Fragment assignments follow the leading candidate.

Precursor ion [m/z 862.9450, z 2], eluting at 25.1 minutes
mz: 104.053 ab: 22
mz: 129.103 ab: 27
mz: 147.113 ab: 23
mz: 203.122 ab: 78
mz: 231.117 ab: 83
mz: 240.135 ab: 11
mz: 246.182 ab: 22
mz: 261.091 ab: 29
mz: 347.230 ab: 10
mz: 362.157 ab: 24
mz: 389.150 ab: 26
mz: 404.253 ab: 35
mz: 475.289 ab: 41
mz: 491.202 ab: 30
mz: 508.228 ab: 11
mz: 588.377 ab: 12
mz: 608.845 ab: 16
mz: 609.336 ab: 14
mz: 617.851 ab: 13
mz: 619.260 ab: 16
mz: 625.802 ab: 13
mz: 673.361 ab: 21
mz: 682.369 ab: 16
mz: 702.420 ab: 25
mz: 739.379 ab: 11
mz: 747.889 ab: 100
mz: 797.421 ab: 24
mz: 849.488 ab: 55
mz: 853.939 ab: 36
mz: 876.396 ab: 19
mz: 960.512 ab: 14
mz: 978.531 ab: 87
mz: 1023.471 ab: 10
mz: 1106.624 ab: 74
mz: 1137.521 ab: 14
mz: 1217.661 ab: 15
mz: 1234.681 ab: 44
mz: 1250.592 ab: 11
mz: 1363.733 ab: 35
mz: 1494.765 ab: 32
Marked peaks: y1 +K 147.113; y2 +V 246.182; y3 +T 347.230; y4 +G 404.253; y5 +A 475.289; y6 +I 588.377; y7 +N 702.420; y8 +F 849.488; y9 +E 978.531; y10 +K 1106.624; y11 +Q 1234.681; y11++ 617.851; y12 +E 1363.733; y12++ 682.369; y13 +M 1494.765; y13++ 747.889; y14++ +V 797.421; b2 +MV 231.117; b3 +M 362.157; b4 +E 491.202; b5 +Q 619.260; b7 +KE 876.396; b8 +F 1023.471; b9 +N 1137.521; b10 +I 1250.592; b10++ 625.802; y1-H2O 129.103; y9-H2O 960.512; y11-NH3 1217.661; y11-H2O++ 608.845; y11-NH3++ 609.336; y12-H2O++ 673.361; y13-NH3++ 739.379; a2 203.122; parent-H2O++ 853.939; ME internal 261.091; MEQ internal 389.150; imm M 104.053
Plausible peptides:
1) MVMEQKEFNIAGTVK | almost certain, 99%
Modified residues: none
Molecular formula: C75H125N19O23S2
Calculated mass: 1723.8637 Da
Precursor error: +6.8 ppm
Share of listed intensity explained: 98%
Bond coverage: 14 of 14
Organism: Nitratidesulfovibrio vulgaris
Neutral mass: 1723.875 Da

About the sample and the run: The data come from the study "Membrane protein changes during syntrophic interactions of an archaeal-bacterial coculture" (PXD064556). The study covers Nitratidesulfovibrio vulgaris str. Hildenborough and Methanococcus maripaludis S2. Peptides were produced with trypsin as the protease. Fragment spectra were generated by HCD and measured on Orbitrap Exploris 480.